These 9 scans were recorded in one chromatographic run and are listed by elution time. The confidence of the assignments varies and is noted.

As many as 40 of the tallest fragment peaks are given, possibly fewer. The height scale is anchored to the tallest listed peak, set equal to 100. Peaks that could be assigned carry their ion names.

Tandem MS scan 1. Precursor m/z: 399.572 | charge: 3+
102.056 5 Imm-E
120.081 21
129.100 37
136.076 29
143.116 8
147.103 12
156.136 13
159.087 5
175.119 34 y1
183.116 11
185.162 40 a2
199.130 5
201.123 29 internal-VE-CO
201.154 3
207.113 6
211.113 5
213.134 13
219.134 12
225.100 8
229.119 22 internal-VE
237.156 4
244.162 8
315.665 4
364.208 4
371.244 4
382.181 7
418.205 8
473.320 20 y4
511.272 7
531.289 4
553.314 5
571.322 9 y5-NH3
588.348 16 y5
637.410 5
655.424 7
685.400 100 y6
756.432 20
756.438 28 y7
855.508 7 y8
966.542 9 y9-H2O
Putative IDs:
* LVEVAPDGIKR: confident, 98%
Calculated mass: 1195.6925 Da | Matched intensity: 54% | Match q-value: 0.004 | Neutral mass: 1195.694 Da

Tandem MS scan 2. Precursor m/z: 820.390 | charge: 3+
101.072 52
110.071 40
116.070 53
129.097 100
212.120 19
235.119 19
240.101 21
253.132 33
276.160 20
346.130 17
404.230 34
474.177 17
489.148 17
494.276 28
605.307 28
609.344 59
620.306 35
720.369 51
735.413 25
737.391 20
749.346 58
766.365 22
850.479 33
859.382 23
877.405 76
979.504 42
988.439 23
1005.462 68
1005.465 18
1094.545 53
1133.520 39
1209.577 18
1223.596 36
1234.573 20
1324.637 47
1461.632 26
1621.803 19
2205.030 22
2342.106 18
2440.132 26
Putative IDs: no peptide assigned
Neutral mass: 2458.148 Da

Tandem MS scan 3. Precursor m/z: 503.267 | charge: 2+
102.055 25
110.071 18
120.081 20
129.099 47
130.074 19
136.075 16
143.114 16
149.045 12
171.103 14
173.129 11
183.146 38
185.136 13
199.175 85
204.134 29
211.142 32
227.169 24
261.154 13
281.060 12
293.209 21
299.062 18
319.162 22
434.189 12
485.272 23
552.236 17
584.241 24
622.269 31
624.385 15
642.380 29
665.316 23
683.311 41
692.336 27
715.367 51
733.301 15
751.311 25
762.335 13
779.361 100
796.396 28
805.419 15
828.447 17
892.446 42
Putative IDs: no peptide assigned
Neutral mass: 1004.519 Da

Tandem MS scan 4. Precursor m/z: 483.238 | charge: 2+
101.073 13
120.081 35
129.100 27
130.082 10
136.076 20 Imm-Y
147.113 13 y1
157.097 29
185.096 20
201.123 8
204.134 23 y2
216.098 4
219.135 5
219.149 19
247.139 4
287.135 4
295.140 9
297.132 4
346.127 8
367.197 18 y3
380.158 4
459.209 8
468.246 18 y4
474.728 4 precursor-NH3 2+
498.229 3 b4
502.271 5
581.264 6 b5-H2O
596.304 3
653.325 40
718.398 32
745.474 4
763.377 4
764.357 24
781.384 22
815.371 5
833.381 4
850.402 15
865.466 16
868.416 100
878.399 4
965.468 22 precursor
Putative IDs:
* DRPETYGK: leaning, 75%
Neutral mass: 964.461 Da

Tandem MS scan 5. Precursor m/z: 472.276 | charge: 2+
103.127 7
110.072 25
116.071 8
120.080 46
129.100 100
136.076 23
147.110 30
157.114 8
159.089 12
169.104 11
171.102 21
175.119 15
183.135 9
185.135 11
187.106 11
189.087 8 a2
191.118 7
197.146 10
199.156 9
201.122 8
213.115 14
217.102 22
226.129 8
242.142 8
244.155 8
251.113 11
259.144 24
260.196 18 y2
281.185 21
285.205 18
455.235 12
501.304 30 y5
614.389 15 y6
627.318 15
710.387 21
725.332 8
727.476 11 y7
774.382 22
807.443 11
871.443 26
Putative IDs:
* TDILPSGLK: fairly confident, 85%
Calculated mass: 942.5386 Da | Matched intensity: 12% | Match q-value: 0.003 | Neutral mass: 942.537 Da

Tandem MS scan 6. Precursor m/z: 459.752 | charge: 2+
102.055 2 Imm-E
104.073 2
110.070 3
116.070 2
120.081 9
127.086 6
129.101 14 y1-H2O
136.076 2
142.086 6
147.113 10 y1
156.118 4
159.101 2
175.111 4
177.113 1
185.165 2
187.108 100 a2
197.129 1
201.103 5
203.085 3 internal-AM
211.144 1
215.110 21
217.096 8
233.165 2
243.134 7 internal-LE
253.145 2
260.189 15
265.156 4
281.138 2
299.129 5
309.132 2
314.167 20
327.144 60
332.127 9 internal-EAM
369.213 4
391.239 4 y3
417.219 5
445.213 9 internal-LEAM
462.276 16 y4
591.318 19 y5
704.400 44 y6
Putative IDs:
* DVLEAMIK: fairly confident, 90%
Calculated mass: 917.4892 Da | Matched intensity: 54% | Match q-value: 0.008 | Neutral mass: 917.489 Da

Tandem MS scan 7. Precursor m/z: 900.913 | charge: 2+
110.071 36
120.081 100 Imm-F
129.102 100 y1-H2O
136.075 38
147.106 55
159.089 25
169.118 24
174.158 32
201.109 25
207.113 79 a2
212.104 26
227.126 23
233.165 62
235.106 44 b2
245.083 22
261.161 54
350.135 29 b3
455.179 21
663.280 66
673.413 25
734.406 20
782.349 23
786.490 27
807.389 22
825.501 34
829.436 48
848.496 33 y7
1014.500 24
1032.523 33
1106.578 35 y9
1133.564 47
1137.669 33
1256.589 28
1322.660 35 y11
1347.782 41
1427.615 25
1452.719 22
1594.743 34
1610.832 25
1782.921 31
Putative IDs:
* SFDESEEEALEQFIK: fairly confident, 85%
Calculated mass: 1799.8101 Da | Matched intensity: 30% | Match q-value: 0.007 | Neutral mass: 1799.811 Da

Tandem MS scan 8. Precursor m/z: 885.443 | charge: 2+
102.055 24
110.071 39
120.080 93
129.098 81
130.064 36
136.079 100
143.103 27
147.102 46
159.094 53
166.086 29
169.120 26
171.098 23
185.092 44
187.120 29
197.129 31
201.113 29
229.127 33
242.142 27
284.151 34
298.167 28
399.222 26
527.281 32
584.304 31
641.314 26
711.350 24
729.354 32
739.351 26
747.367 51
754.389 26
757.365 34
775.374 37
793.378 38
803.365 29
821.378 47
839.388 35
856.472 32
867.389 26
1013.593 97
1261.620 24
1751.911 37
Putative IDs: unidentified
Neutral mass: 1768.871 Da

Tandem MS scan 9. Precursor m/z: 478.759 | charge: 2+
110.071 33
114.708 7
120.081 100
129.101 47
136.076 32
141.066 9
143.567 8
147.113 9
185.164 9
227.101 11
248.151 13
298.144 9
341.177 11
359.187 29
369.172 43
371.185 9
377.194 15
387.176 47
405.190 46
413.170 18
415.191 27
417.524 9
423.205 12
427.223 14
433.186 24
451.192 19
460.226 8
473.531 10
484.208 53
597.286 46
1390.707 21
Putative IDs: not identified
Neutral mass: 955.503 Da

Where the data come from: Enzyme: trypsin.